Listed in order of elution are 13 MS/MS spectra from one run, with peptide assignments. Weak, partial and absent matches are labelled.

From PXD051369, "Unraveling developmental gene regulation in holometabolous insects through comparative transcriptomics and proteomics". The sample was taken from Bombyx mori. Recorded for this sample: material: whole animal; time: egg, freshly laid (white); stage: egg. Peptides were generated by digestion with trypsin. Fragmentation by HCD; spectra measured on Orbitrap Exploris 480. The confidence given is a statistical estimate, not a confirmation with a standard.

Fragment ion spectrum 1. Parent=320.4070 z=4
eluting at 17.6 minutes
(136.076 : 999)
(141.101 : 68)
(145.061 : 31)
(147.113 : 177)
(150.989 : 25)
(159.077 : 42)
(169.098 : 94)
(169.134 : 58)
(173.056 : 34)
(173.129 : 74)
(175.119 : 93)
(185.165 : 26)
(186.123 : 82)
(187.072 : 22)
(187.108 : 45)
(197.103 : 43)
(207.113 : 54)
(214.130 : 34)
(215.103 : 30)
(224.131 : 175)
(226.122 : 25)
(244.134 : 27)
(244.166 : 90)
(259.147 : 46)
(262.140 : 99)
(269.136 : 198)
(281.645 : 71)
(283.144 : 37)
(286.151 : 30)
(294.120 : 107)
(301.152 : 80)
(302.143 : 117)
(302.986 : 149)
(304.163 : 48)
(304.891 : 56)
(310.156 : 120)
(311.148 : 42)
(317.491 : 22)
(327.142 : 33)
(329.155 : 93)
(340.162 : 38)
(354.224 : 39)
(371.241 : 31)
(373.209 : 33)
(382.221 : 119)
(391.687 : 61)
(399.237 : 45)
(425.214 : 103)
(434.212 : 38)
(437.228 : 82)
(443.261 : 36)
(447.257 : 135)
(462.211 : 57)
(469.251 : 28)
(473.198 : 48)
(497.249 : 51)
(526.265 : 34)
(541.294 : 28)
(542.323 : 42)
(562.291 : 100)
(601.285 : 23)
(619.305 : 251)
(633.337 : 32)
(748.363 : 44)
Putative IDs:
#1 DGRPAYGDGKDK (0.99)
PTMs: none; Theoretical neutral mass: 1277.6000 Da; Matched intensity: 57%; Observed mass: 1277.599 Da
Interpreted peaks: {"136.076": "immonium Y", "141.101": "int PA-CO", "145.061": "a2", "147.113": "y1", "169.098": "int PA", "173.056": "b2", "186.123": "int GK", "187.108": "y3-NH3++", "214.130": "int GR", "224.131": "y4++", "262.140": "y2", "281.645": "y5++", "301.152": "y6-H2O++", "310.156": "y6++", "311.148": "b3-H2O", "317.491": "y9+++", "329.155": "b3", "373.209": "y3-NH3", "382.221": "int GRPA", "391.687": "y7++", "447.257": "y4", "469.251": "a5", "497.249": "b5", "619.305": "y6"}

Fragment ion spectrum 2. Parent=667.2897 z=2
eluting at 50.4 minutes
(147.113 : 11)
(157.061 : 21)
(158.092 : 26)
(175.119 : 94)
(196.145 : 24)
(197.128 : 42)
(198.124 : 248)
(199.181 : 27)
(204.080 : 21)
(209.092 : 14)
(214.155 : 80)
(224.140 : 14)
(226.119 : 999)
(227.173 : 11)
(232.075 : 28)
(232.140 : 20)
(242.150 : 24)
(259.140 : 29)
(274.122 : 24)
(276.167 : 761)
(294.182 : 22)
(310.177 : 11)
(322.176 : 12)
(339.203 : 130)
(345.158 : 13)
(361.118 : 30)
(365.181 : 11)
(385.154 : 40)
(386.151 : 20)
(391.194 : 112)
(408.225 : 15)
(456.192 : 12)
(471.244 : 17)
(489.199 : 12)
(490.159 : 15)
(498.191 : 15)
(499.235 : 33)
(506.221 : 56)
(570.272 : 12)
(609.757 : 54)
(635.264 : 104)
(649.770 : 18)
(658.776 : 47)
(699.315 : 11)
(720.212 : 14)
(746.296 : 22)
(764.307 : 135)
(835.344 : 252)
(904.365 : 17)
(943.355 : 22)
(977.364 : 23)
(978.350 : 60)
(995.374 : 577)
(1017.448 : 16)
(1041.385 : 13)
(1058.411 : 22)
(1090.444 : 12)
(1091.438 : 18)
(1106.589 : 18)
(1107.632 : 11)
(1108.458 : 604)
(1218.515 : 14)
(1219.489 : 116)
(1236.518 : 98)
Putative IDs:
#1 PQIC(cam)AEEDDTR (0.99)
PTMs: carbamidomethylation on C4; Theoretical neutral mass: 1332.5616 Da; Matched intensity: 92%; Observed mass: 1332.565 Da
Interpreted peaks: {"158.092": "y1-NH3", "175.119": "y1", "198.124": "a2", "204.080": "int C(cam)A-CO", "209.092": "b2-NH3", "214.155": "int QI-CO", "226.119": "b2", "232.075": "int C(cam)A", "242.150": "int QI", "259.140": "y2-NH3", "274.122": "int IC(cam)", "276.167": "y2", "322.176": "b3-NH3", "339.203": "b3", "345.158": "int IC(cam)A", "361.118": "int C(cam)AE", "391.194": "y3", "489.199": "y4-NH3", "490.159": "int C(cam)AEE", "498.191": "y8++", "499.235": "b4", "506.221": "y4", "570.272": "b5", "609.757": "y10-H2O++", "635.264": "y5", "658.776": "parent-NH3++", "699.315": "b6", "746.296": "y6-H2O", "764.307": "y6", "835.344": "y7", "977.364": "y8-H2O", "978.350": "y8-NH3", "995.374": "y8", "1041.385": "b9-NH3", "1058.411": "b9", "1090.444": "y9-H2O", "1091.438": "y9-NH3", "1108.458": "y9", "1218.515": "y10-H2O", "1219.489": "y10-NH3", "1236.518": "y10"}

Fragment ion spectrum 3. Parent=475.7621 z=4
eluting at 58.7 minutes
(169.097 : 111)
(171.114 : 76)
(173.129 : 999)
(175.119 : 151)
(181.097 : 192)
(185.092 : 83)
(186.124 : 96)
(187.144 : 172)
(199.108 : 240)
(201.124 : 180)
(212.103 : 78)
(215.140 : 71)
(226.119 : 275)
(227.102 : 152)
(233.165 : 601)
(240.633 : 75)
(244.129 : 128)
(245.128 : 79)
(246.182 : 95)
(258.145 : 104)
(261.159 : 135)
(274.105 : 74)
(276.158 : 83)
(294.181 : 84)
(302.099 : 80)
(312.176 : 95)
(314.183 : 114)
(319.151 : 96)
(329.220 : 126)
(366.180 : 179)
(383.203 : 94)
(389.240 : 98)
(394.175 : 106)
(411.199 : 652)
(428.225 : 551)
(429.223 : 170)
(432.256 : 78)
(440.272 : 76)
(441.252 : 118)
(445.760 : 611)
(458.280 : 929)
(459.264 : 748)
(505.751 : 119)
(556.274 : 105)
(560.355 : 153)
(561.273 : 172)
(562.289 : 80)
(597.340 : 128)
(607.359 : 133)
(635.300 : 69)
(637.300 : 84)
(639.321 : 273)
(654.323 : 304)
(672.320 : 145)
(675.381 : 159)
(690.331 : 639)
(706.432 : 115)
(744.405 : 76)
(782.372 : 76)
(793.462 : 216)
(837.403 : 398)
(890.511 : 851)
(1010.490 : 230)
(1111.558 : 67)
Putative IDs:
#1 KGQNPEVSGIPSVK(cam)QFK (0.70)
Observed mass: 1899.019 Da
Interpreted peaks: {"169.097": "b2-NH3", "186.124": "b2", "226.119": "int VSG-H2O", "244.129": "int VSG", "258.145": "int SGI", "294.181": "y2", "314.183": "b3", "319.151": "b6-NH3++", "411.199": "b4-NH3", "428.225": "b4", "445.760": "y7++", "459.264": "y12+++", "597.340": "int PSVK(cam)Q", "607.359": "y4", "637.300": "b6-NH3", "654.323": "b6", "706.432": "y5", "744.405": "int PSVK(cam)QF", "793.462": "y6", "890.511": "y7"}

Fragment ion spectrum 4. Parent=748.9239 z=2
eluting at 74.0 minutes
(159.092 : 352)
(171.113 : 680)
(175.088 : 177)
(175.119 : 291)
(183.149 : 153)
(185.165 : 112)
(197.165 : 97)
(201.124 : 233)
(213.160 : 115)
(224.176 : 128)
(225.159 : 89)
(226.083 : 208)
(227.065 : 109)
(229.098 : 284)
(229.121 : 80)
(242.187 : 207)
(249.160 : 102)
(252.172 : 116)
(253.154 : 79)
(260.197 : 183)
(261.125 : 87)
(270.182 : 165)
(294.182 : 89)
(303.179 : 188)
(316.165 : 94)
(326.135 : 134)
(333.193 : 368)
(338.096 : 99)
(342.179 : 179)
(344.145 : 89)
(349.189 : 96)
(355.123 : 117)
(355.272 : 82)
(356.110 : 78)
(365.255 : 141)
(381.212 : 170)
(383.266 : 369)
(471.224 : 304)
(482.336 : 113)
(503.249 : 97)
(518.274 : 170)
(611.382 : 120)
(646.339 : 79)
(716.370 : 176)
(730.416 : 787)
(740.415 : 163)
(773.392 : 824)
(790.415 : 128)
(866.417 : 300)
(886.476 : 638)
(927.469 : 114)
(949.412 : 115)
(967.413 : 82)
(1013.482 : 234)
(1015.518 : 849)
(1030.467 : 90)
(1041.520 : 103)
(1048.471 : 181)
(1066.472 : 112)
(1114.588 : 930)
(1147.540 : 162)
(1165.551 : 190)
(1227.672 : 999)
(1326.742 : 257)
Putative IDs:
#1 (ac)-KVIVEIGGQVEQR (0.85)
PTMs: acetylation on the N-terminus; Theoretical neutral mass: 1495.8358 Da; Matched intensity: 55%; Observed mass: 1495.833 Da
Interpreted peaks: {"171.113": "b1", "175.119": "y1", "185.165": "int VI-CO", "201.124": "int VE-CO", "213.160": "int VI", "229.121": "int VE", "242.187": "a2", "252.172": "b2-H2O", "253.154": "b2-NH3", "270.182": "b2", "303.179": "y2", "342.179": "int GGQV", "355.272": "a3", "365.255": "b3-H2O", "383.266": "b3", "482.336": "b4", "611.382": "b5", "716.370": "y6", "740.415": "parent-NH3++", "773.392": "y7", "886.476": "y8", "1015.518": "y9", "1114.588": "y10", "1227.672": "y11", "1326.742": "y12"}

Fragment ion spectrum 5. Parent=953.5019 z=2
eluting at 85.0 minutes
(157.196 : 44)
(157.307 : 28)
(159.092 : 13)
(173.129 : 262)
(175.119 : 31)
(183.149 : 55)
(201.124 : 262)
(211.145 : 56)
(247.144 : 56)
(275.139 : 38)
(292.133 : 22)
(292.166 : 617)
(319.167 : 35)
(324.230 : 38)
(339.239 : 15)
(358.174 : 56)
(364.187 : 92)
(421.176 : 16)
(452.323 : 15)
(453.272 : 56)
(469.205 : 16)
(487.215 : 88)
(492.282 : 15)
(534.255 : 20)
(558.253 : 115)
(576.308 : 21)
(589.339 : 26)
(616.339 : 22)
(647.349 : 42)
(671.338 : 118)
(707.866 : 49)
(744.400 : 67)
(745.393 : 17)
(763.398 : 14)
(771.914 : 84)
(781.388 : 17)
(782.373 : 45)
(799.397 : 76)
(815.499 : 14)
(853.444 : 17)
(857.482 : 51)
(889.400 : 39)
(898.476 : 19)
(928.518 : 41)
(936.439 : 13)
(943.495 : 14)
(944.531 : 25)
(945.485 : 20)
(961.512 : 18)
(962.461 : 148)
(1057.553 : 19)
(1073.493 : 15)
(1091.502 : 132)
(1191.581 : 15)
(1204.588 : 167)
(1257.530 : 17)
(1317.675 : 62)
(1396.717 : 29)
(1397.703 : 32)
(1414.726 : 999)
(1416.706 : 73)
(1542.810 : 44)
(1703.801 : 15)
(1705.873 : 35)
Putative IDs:
#1 SIYKPILEYQLAED(-h2o)GGK (0.80)
Observed mass: 1904.989 Da
Interpreted peaks: {"173.129": "a2", "183.149": "int PI-CO", "201.124": "b2", "211.145": "int PI", "292.166": "int YK", "324.230": "int PIL", "339.239": "int KPI", "358.174": "y4", "364.187": "b3", "421.176": "int EYQ", "452.323": "int KPIL", "453.272": "int PILE", "469.205": "y5-H2O", "487.215": "y5", "492.282": "b4", "534.255": "int LEYQ", "558.253": "y6", "589.339": "b5", "616.339": "int PILEY", "671.338": "y7", "707.866": "y13++", "763.398": "y14-NH3++", "771.914": "y14++", "781.388": "y8-H2O", "782.373": "y8-NH3", "799.397": "y8", "815.499": "b7", "853.444": "y15++", "962.461": "y9", "1073.493": "y10-H2O", "1091.502": "y10", "1204.588": "y11", "1317.675": "y12", "1396.717": "y13-H2O", "1397.703": "y13-NH3", "1414.726": "y13", "1542.810": "y14", "1705.873": "y15"}

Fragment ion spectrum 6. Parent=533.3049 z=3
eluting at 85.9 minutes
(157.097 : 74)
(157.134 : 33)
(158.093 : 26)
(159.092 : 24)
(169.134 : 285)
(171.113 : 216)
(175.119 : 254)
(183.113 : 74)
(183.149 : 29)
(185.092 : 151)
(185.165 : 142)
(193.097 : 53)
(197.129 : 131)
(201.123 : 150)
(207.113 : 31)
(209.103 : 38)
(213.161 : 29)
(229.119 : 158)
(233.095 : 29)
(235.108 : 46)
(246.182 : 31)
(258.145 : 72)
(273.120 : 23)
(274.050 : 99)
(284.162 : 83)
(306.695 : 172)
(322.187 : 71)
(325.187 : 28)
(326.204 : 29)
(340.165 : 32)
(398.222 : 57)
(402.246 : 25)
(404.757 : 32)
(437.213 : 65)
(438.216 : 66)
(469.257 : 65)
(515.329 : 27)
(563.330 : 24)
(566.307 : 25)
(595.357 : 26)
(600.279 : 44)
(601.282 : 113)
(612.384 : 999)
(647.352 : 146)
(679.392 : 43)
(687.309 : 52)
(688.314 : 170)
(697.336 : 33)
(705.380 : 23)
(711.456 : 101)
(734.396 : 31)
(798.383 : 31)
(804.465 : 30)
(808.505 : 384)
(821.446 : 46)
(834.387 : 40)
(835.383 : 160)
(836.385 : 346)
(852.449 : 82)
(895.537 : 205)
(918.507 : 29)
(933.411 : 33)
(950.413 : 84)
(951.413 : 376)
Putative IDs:
#1 LFHAPLPSQNFVVK via the M+1 peak (0.65)
Observed mass: 1596.893 Da (M+1 peak)
Interpreted peaks: {"246.182": "y2", "398.222": "b3", "469.257": "b4", "566.307": "b5", "679.392": "b6", "821.446": "y7", "918.507": "y8"}

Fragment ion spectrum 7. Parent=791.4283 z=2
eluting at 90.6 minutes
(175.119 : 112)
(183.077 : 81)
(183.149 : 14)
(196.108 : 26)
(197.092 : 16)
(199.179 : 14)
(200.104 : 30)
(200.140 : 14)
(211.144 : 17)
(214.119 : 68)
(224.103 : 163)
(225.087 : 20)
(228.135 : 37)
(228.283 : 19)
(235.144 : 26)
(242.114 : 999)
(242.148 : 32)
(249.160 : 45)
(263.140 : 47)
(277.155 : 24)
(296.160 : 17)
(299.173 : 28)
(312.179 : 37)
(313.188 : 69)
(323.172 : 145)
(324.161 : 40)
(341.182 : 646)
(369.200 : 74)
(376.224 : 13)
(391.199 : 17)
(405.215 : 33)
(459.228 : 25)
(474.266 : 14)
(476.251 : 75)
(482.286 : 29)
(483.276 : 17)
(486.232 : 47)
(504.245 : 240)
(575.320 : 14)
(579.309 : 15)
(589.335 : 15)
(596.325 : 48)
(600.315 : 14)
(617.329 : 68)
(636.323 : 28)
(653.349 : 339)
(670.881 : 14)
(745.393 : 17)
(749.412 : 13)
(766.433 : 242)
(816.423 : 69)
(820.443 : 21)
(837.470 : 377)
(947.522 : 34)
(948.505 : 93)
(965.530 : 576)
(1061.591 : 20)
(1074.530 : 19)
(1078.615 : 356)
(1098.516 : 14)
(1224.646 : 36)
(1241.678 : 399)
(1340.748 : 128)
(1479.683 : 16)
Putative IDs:
#1 (ac)-AQVYIQAIGNLGHR (0.80)
Observed mass: 1580.842 Da
Interpreted peaks: {"175.119": "y1", "200.104": "int QA", "200.140": "int QV-CO", "214.119": "a2", "224.103": "b2-H2O", "225.087": "b2-NH3", "228.135": "int QV", "235.144": "int VY-CO", "242.114": "b2", "249.160": "int YI-CO", "263.140": "int VY", "277.155": "int YI", "312.179": "y2", "313.188": "a3", "323.172": "b3-H2O", "341.182": "b3", "369.200": "y3", "376.224": "int VYI", "391.199": "int QVY", "405.215": "int YIQ", "476.251": "a4", "482.286": "y4", "486.232": "b4-H2O", "504.245": "b4", "589.335": "a5", "596.325": "y5", "617.329": "b5", "636.323": "y6-NH3", "653.349": "y6", "670.881": "y12++", "745.393": "b6", "749.412": "y7-NH3", "766.433": "y7", "816.423": "b7", "820.443": "y8-NH3", "837.470": "y8", "948.505": "y9-NH3", "965.530": "y9", "1061.591": "y10-NH3", "1078.615": "y10", "1224.646": "y11-NH3", "1241.678": "y11", "1340.748": "y12"}

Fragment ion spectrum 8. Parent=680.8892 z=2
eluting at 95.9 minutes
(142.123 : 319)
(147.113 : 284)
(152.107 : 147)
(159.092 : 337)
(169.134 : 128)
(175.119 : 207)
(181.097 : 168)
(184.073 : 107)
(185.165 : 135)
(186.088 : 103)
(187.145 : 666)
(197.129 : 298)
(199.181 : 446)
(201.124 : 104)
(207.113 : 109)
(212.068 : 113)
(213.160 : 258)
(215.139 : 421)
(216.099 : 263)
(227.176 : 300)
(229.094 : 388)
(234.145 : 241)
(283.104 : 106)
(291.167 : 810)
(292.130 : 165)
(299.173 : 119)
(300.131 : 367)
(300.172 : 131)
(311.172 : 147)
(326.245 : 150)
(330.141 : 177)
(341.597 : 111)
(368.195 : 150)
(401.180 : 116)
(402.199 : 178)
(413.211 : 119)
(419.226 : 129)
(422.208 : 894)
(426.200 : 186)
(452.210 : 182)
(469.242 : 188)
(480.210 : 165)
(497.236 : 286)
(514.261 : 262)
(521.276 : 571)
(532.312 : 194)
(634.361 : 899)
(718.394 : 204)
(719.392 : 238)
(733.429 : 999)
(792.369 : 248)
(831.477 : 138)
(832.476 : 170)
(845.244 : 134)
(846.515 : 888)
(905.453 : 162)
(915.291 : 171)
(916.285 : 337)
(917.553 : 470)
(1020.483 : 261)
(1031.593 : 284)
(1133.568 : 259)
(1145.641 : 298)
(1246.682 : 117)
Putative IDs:
#1 LTNNALVLVMGSK via the M+1 peak (0.99)
PTMs: none; Theoretical neutral mass: 1358.7592 Da; Matched intensity: 63%; Observed mass: 1359.764 Da (M+1 peak)
Interpreted peaks: {"147.113": "y1", "185.165": "int LV-CO", "186.088": "int NA", "187.145": "a2", "197.129": "b2-H2O", "213.160": "int LV", "215.139": "b2", "216.099": "int TN", "229.094": "int NN", "234.145": "y2", "291.167": "y3", "299.173": "int NAL", "300.131": "int NNA", "311.172": "b3-H2O", "326.245": "int LVL", "330.141": "int TNN", "401.180": "int TNNA", "422.208": "y4", "426.200": "b4-NH3", "497.236": "b5-NH3", "514.261": "b5", "521.276": "y5", "634.361": "y6", "733.429": "y7", "846.515": "y8", "917.553": "y9", "1031.593": "y10", "1145.641": "y11", "1246.682": "y12"}

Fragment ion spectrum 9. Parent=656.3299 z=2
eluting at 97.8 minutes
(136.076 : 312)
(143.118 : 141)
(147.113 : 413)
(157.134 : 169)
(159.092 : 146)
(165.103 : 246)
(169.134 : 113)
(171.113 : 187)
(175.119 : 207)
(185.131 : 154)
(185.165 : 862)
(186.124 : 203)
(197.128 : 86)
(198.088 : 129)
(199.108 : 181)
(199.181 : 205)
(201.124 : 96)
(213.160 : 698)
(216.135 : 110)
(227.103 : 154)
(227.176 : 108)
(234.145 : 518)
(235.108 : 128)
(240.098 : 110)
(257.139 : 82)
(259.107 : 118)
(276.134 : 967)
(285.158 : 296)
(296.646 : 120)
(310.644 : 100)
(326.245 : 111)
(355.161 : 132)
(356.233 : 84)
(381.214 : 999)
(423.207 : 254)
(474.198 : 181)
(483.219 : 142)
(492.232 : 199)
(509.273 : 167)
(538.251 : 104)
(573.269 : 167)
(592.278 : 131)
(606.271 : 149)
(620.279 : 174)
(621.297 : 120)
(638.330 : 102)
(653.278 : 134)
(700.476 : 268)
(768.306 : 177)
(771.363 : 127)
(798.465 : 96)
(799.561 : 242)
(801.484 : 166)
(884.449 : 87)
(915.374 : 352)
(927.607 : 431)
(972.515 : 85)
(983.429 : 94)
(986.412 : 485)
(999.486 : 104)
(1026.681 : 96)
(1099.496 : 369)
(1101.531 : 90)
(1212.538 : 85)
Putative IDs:
#1 VLLAFDDDFEK (0.99)
PTMs: none; Theoretical neutral mass: 1310.6394 Da; Matched intensity: 26%; Taxon: Bombyx mori; Observed mass: 1310.645 Da
Interpreted peaks: {"147.113": "y1", "185.165": "a2", "213.160": "b2", "326.245": "b3", "538.251": "y4", "653.278": "y5", "768.306": "y6", "915.374": "y7", "986.412": "y8", "1099.496": "y9"}

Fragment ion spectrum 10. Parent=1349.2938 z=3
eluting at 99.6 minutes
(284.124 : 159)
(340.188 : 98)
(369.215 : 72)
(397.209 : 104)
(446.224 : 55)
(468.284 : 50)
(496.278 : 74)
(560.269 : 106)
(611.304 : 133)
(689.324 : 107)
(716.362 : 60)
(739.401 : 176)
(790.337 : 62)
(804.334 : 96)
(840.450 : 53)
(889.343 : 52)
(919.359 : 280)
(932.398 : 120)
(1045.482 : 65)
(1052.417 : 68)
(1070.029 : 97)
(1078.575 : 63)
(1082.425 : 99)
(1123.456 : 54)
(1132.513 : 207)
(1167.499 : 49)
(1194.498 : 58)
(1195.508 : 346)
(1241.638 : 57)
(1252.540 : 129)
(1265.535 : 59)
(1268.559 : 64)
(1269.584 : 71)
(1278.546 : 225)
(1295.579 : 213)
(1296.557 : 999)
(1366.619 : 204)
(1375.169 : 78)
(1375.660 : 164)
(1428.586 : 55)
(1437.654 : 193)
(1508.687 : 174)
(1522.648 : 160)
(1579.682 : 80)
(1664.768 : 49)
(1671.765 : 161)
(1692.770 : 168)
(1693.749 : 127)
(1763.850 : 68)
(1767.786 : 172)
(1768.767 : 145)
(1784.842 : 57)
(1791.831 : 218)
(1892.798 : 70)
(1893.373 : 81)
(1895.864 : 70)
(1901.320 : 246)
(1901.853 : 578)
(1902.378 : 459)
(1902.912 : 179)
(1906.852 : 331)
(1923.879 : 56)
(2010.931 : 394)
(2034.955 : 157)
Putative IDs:
#1 MSGEQRDDYLTPEGLVDKPELYAAAYSLNEENSDPK via the M+1 peak (0.99)
PTMs: none; Theoretical neutral mass: 4043.8582 Da; Matched intensity: 65%; Observed mass: 4044.860 Da (M+1 peak)
Interpreted peaks: {"284.124": "int PEG", "340.188": "int PEL", "397.209": "int PEGL", "446.224": "y4", "468.284": "int KPEL", "496.278": "int PEGLV", "560.269": "y5", "611.304": "int PEGLVD", "790.337": "b14++", "804.334": "b7", "919.359": "b8", "932.398": "y8", "1045.482": "y9", "1070.029": "y19++", "1082.425": "b9", "1132.513": "y10", "1195.508": "b10", "1268.559": "a11", "1278.546": "b11-H2O", "1295.579": "y11", "1296.557": "b11", "1366.619": "y12", "1375.169": "y25++", "1375.660": "b25++", "1437.654": "y13", "1508.687": "y14", "1522.648": "b13", "1579.682": "b14", "1664.768": "a15", "1671.765": "y15", "1692.770": "b15", "1784.842": "y16", "1791.831": "b16", "1895.864": "y17-H2O", "1906.852": "b17", "2010.931": "y18", "2034.955": "b18"}

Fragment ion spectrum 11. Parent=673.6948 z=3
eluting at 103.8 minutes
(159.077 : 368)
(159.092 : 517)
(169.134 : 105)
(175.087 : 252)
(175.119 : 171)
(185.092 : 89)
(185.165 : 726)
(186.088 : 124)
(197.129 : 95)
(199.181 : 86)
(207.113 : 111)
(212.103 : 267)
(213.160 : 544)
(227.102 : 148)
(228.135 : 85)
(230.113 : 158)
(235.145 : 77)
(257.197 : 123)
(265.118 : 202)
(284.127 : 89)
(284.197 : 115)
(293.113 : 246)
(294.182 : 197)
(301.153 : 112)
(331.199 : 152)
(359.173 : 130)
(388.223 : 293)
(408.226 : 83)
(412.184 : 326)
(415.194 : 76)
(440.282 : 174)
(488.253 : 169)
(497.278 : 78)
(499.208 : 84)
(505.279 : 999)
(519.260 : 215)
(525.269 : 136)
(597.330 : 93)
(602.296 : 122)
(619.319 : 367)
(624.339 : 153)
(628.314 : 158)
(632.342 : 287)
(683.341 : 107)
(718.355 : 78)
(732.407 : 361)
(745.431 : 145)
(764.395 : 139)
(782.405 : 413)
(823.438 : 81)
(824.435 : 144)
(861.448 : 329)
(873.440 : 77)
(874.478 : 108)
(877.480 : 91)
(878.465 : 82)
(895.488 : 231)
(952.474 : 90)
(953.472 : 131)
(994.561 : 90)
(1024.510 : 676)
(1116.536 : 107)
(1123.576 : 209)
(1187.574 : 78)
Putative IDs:
#1 VLASPEGQLVYELNPNFK via the M+1 peak (0.99)
PTMs: none; Theoretical neutral mass: 2017.0520 Da; Matched intensity: 66%; Taxon: Bombyx mori; Observed mass: 2018.063 Da (M+1 peak)
Interpreted peaks: {"159.077": "int AS", "185.092": "int SP", "185.165": "a2", "186.088": "int GQ", "212.103": "int NP", "213.160": "b2", "227.102": "int PE", "228.135": "int LN", "265.118": "int YE-CO", "284.127": "int PEG", "284.197": "b3", "293.113": "int YE", "294.182": "y2", "359.173": "int PNF", "408.226": "y3", "412.184": "int PEGQ", "488.253": "y4-NH3", "505.279": "y4", "525.269": "int PEGQL", "597.330": "b6", "602.296": "y5-NH3", "619.319": "y5", "624.339": "int PEGQLV", "732.407": "y6", "764.395": "b8-H2O", "782.405": "b8", "824.435": "y14++", "861.448": "y7", "877.480": "b9-H2O", "878.465": "b9-NH3", "895.488": "b9", "994.561": "b10", "1024.510": "y8", "1123.576": "y9"}

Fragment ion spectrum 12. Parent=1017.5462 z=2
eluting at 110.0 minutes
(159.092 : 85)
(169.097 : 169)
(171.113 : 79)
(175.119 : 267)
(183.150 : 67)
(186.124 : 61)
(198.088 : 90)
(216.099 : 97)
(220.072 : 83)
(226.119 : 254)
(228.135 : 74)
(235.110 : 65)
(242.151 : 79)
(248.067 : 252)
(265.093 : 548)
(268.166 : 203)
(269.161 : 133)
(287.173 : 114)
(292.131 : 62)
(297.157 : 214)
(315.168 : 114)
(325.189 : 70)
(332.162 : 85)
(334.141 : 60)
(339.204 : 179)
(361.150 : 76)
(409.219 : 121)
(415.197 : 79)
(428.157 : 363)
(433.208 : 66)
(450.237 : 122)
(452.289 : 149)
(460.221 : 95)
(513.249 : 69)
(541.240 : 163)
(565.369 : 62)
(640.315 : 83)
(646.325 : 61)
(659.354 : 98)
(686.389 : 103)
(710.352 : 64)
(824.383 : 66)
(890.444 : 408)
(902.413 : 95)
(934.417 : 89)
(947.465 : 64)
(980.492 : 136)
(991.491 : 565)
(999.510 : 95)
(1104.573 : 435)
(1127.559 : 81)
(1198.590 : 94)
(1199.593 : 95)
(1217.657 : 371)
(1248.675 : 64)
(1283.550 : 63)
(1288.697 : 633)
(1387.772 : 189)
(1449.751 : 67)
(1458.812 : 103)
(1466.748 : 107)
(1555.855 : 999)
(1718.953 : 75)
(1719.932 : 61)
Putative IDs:
#1 AGSVYPAVALITPTVSEAMR via the M+1 peak (0.99)
PTMs: none; Theoretical neutral mass: 2032.0663 Da; Matched intensity: 56%; Observed mass: 2033.078 Da (M+1 peak)
Interpreted peaks: {"169.097": "int PA", "171.113": "int AV", "175.119": "y1", "198.088": "b3-H2O", "216.099": "b3", "242.151": "int AVA", "268.166": "int PAV", "287.173": "a4", "297.157": "b4-H2O", "315.168": "b4", "332.162": "int YPA", "339.204": "int PAVA", "452.289": "int PAVAL", "460.221": "b5-H2O", "565.369": "int PAVALI", "646.325": "b7", "890.444": "y8", "991.491": "y9", "1104.573": "y10", "1217.657": "y11", "1288.697": "y12", "1387.772": "y13", "1458.812": "y14", "1555.855": "y15"}

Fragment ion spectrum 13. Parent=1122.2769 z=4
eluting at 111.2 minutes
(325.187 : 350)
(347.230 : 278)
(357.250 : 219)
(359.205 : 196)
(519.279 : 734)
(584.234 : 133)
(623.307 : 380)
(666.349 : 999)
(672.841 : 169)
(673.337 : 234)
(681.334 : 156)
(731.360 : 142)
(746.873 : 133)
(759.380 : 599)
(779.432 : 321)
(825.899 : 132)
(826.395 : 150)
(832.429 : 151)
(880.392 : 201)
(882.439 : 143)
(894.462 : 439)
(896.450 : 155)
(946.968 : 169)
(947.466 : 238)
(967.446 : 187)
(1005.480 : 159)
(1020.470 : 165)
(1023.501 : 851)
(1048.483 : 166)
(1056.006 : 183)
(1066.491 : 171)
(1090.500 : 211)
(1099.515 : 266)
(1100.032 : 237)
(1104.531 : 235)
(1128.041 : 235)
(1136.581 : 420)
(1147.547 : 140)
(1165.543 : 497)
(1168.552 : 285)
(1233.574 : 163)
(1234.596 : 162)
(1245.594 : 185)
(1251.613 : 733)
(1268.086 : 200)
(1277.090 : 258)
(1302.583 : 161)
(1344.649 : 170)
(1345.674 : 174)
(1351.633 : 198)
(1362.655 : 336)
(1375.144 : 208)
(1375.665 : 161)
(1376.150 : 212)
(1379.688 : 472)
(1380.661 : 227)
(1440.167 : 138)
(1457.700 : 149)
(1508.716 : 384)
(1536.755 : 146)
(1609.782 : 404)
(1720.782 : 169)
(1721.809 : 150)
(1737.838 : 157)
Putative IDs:
#1 EVDINHGDSVVWK(cam)NIEM(ox)ASGPNSPVQTEQDIEDIFGDSLK (0.90)
PTMs: carbamidomethylation on K13 and oxidation on M17; Theoretical neutral mass: 4485.0918 Da; Matched intensity: 69%; Taxon: Bombyx mori; Observed mass: 4485.078 Da
Interpreted peaks: {"325.187": "int PVQ", "347.230": "y3", "519.279": "y5", "666.349": "y6", "681.334": "y12-H2O++", "779.432": "y7", "825.899": "b14++", "826.395": "b14++ 13C", "880.392": "b8", "882.439": "b15++", "894.462": "y8", "946.968": "b16++", "947.466": "b16++ 13C", "1005.480": "y9-H2O", "1020.470": "b17++", "1023.501": "y9", "1048.483": "b10-H2O", "1056.006": "b18++", "1066.491": "b10", "1090.500": "b19-H2O++", "1099.515": "b19++", "1128.041": "b20++", "1136.581": "y10", "1147.547": "b11-H2O", "1165.543": "b11", "1233.574": "b22++", "1234.596": "y11-NH3", "1251.613": "y11", "1268.086": "b23-H2O++", "1277.090": "b23++", "1351.633": "b12", "1362.655": "y12-NH3", "1375.144": "b25++", "1379.688": "y12", "1508.716": "y13", "1536.755": "b13", "1609.782": "y14", "1720.782": "y15-NH3", "1737.838": "y15"}